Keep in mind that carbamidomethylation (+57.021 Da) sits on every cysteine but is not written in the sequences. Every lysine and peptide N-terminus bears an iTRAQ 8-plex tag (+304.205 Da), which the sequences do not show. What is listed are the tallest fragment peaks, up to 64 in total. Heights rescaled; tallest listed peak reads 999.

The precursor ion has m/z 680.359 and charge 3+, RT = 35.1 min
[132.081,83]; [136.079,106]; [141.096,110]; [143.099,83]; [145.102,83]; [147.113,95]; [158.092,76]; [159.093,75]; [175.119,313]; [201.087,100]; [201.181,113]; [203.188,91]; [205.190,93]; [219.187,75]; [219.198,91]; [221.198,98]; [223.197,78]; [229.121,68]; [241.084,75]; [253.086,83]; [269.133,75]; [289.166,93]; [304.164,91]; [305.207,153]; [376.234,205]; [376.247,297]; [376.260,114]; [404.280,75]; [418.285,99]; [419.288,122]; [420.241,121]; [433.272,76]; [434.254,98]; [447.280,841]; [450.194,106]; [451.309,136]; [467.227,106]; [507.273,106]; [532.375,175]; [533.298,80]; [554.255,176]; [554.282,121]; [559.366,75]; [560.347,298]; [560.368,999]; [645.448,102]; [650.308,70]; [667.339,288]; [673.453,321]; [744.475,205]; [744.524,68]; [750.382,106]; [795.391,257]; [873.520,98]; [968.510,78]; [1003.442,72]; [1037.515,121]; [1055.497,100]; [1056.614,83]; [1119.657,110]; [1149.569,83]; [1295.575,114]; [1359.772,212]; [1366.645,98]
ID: AALIAEENQQLSYER - 0.99
Matched intensity: 51%
Cleavages seen: 13 of 14
From protein: Titin (TTN, A0ABI8A553)
Location: 4074-4088
Annotation:
[132.081,83] ?; [136.079,106] ?; [141.096,110] ?; [143.099,83] ?; [145.102,83] ?; [147.113,95] ?; [158.092,76] y1-NH3; [159.093,75] ?; [175.119,313] y1; [201.087,100] int(AE); [201.181,113] ?; [203.188,91] ?; [205.190,93] ?; [219.187,75] ?; [219.198,91] ?; [221.198,98] ?; [223.197,78] ?; [229.121,68] ?; [241.084,75] ?; [253.086,83] ?; [269.133,75] ?; [289.166,93] ?; [304.164,91] y2; [305.207,153] ?; [376.234,205] ?; [376.247,297] b1; [376.260,114] ?; [404.280,75] ?; [418.285,99] ?; [419.288,122] a2; [420.241,121] ?; [433.272,76] ?; [434.254,98] ?; [447.280,841] b2; [450.194,106] y3-NH3; [451.309,136] ?; [467.227,106] y3; [507.273,106] ?; [532.375,175] a3; [533.298,80] ?; [554.255,176] y4; [554.282,121] ?; [559.366,75] ?; [560.347,298] ?; [560.368,999] b3; [645.448,102] ?; [650.308,70] y5-NH3; [667.339,288] y5; [673.453,321] b4; [744.475,205] ?; [744.524,68] ?; [750.382,106] ?; [795.391,257] y6; [873.520,98] b6; [968.510,78] ?; [1003.442,72] ?; [1037.515,121] y8; [1055.497,100] ?; [1056.614,83] ?; [1119.657,110] ?; [1149.569,83] ?; [1295.575,114] y10; [1359.772,212] ?; [1366.645,98] y11

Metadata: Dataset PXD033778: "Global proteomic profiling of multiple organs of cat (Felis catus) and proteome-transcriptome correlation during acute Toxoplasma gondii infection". The sample was prepared from Felis catus. Protein cleavage by trypsin. These spectra were measured on TripleTOF 5600.